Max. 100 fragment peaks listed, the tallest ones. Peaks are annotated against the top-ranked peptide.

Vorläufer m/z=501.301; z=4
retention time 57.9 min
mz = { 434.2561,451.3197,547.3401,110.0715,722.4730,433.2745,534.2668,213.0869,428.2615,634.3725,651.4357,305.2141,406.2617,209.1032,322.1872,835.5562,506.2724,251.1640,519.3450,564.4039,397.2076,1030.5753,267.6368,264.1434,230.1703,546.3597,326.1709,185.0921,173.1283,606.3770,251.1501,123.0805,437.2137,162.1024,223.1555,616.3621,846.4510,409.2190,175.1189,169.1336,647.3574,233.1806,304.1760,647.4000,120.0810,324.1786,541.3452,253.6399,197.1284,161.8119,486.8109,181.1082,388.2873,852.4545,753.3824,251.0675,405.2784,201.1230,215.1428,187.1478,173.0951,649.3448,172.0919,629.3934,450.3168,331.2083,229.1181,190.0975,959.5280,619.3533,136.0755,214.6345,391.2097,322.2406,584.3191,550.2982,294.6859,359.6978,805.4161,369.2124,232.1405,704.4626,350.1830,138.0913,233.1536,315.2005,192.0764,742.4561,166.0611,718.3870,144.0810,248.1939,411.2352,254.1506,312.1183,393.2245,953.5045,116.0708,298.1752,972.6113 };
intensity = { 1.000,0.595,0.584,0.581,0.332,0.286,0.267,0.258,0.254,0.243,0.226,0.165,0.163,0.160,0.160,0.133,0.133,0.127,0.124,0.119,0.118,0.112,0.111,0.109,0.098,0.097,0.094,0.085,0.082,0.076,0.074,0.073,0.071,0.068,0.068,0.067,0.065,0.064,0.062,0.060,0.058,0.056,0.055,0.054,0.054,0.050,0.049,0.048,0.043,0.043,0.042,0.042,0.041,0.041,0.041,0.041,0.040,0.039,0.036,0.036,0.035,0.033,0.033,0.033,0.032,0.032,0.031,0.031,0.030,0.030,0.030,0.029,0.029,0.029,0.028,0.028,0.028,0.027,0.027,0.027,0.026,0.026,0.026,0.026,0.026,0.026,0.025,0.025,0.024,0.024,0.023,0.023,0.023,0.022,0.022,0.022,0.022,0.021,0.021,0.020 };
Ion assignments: {"110.0715": "immonium H", "173.1283": "internal LS-CO", "181.1082": "internal AH-CO", "185.0921": "internal SP", "201.1230": "internal LS", "209.1032": "internal AH", "213.0869": "internal PD", "223.1555": "internal HL-CO", "229.1181": "internal DI", "251.1501": "internal HL", "298.1752": "internal LSP", "305.2141": "cleaved tag", "322.1872": "internal IAH", "326.1709": "internal PDI", "393.2245": "internal AHLA", "397.2076": "internal PDIA", "406.2617": "a1", "409.2190": "internal HLAS", "434.2561": "b1", "437.2137": "internal DIAH", "451.3197": "y1", "486.8109": "y6(2+)", "519.3450": "a2", "534.2668": "internal PDIAH", "547.3401": "b2", "564.4039": "y2", "584.3191": "b8(2+)", "606.3770": "a3", "616.3621": "b3-H2O", "634.3725": "b3", "651.4357": "y3", "704.4626": "y4-H2O", "722.4730": "y4", "835.5562": "y5", "846.4510": "b5", "959.5280": "b6", "972.6113": "y6", "1030.5753": "b7"}
Shortlist:
* [+304.2071]-ELSPDIAHLASLK[+304.2071]: 99%
Theoretical neutral mass: 2001.1756 Da
Bond coverage: 11 of 12
From protein: Leucine-rich repeat-containing protein 47 (LRRC47, Q8N1G4)
Position in protein: 193-205
Protein's organism: Homo sapiens
Measured neutral mass: 2001.175 Da

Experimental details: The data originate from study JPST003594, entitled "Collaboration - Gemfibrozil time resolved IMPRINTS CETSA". The sample was sourced from Homo sapiens. Sample details: strain: PC3; fraction: 12. Protease: trypsin. Data were collected with HCD fragmentation on Q Exactive.